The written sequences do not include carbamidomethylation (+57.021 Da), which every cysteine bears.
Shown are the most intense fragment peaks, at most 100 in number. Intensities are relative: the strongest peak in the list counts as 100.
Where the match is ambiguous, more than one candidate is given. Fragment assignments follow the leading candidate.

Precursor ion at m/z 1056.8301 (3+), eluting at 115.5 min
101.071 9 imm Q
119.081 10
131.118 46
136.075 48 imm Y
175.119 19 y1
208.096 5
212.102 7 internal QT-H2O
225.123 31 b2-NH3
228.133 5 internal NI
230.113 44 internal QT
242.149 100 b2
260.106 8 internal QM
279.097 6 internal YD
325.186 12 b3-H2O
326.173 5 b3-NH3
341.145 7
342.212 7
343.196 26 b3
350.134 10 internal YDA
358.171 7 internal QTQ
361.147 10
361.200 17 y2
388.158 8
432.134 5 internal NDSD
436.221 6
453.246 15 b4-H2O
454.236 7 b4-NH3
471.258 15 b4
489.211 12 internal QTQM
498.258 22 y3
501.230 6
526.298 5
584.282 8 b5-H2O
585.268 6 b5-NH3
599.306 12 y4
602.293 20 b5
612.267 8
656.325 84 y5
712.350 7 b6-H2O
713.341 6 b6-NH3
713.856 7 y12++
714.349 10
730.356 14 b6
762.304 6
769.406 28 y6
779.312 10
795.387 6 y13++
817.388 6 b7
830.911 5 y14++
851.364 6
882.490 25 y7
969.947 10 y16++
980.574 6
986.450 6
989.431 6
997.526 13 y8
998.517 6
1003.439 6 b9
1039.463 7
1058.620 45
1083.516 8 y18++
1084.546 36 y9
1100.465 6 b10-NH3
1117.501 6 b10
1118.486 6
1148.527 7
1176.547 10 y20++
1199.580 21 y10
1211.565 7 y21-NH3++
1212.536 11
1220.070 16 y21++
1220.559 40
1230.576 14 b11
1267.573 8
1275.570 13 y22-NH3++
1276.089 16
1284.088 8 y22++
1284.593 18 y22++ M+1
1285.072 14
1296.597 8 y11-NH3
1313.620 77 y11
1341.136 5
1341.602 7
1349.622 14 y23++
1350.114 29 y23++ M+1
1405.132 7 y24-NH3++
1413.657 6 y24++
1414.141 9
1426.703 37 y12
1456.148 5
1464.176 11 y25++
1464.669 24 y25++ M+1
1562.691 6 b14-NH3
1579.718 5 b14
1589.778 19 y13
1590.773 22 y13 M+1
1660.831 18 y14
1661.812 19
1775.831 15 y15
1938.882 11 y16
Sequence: LQTQMQSGENIYDAYINDSDLIGTHWR
Certainty: 99%
Modified residues: none | Elemental formula: C137H206N38O47S | Intensity explained: 76% | Backbone bonds with an ion: 24 of 26 | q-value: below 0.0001 | Observed mass: 3167.468 Da | Order not fixed by the main ion series: L1-Q2, G8-E9

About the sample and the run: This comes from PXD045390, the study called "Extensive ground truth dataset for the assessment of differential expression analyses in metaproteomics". The digest was prepared with trypsin. Instrument: Orbitrap Exploris 480; fragmentation: HCD.